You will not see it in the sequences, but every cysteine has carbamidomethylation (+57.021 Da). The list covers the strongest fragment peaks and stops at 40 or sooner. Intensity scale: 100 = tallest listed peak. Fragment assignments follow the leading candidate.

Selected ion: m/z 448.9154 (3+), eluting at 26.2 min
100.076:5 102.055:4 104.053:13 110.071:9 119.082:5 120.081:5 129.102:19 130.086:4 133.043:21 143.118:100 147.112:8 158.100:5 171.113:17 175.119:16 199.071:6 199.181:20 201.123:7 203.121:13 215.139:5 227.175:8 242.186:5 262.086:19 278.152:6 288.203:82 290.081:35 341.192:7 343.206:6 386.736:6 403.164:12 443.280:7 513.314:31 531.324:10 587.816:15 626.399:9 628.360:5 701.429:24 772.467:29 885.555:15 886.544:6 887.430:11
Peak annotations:
- 102.055: immonium E
- 133.043: immonium C(cam)
- 143.118: a2
- 171.113: b2
- 175.119: y1
- 242.186: internal IK
- 262.086: internal CE-CO
- 288.203: y2
- 290.081: internal CE
- 386.736: y7²⁺
- 403.164: internal CEL
- 443.280: y8²⁺
- 513.314: y4-H2O
- 531.324: y4
- 587.816: y10²⁺
- 626.399: y5-H2O
- 701.429: y6
- 772.467: y7
- 885.555: y8
Match: AVCELAGIKDIR
ID confidence: 99%
Close rivals: -
Modifications: only the fixed ones
Molecular formula: C57H101N17O18S
Calculated monoisotopic mass: 1343.7231 Da
Error: +0.9 ppm
Explained intensity: 73%
Backbone bonds with an ion: 7 of 11
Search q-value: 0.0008
Protein match: Small ribosomal subunit protein uS5 (rpsE, E6MHK9)
Organism: Pseudoramibacter alactolyticus

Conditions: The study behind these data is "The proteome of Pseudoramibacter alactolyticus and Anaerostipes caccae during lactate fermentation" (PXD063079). Organisms in this study: Anaerostipes caccae and Pseudoramibacter alactolyticus. Experimental condition: material: cells; time: mid-exponential phase. Enzymatic digestion was performed using trypsin. Run on Q Exactive, fragmented with HCD.